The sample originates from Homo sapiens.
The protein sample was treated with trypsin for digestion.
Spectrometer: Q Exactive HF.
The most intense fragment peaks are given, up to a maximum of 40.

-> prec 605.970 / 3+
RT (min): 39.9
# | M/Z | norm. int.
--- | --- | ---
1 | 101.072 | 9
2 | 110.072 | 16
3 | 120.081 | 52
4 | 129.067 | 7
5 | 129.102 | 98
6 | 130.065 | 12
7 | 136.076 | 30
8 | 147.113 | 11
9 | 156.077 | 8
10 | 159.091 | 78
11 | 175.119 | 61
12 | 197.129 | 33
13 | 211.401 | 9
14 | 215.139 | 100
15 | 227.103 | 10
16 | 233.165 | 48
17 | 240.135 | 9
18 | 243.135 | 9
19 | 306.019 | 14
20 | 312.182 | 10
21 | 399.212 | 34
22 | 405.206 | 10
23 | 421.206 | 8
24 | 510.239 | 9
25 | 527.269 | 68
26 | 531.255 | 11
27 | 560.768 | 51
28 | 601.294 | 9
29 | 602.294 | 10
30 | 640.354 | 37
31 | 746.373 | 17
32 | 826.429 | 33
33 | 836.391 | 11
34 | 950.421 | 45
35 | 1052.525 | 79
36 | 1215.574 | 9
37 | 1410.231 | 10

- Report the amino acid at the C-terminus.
  R = arginine.

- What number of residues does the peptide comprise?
  A total of 14 residues.

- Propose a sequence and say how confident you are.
  EITEKYPEWLQSHR
How sure: 0.99

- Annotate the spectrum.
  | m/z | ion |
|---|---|
| 101.072 | Q immonium |
| 110.072 | H immonium |
| 136.076 | Y immonium |
| 159.091 | W immonium |
| 175.119 | y1 |
| 215.139 | a2 |
| 227.103 | internal PE |
| 243.135 | b2 |
| 312.182 | y2 |
| 399.212 | y3 |
| 405.206 | y6-NH3 2+ |
| 421.206 | internal EKY |
| 510.239 | y4-NH3 |
| 527.269 | y4 |
| 640.354 | y5 |
| 746.373 | b6-H2O |
| 826.429 | y6 |
| 1052.525 | y8 |
| 1215.574 | y9 |

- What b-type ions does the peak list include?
  b2.